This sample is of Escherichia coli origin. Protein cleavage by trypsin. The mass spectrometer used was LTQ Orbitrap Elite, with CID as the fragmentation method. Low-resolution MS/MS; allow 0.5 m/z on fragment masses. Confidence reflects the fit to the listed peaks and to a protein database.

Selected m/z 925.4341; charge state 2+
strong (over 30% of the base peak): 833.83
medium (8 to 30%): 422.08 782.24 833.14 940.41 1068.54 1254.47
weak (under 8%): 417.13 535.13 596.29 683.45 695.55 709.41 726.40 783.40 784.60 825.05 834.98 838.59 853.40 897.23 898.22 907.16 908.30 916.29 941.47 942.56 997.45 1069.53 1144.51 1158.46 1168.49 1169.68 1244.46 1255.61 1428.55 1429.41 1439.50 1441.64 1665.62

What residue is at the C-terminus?
Lysine, symbol K.

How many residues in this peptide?
Number of residues: 17.

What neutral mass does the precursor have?
The expression (m/z − 1.00728) × 2 evaluates to 1848.854 Da.

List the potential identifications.
AIPEGQWQSC(+57.02)SALGMSK
P(correct): 99%
Alternative assignments: none found

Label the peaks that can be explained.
{"422.08": "y4", "535.13": "y5", "596.29": "b6", "782.24": "b7", "783.40": "b7 isotope", "833.83": "y15^2", "853.40": "y8", "916.29": "prec-H2O^2", "940.41": "y9", "941.47": "y9 isotope", "997.45": "b9", "1068.54": "y10", "1069.53": "y10 isotope", "1244.46": "b11", "1254.47": "y11", "1255.61": "y11 isotope", "1428.55": "b13", "1429.41": "b13 isotope", "1439.50": "y13", "1665.62": "y15"}

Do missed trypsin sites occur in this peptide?
The peptide contains none.

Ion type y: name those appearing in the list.
y4, y5, y8, y9, y10, y11, y13 and y15.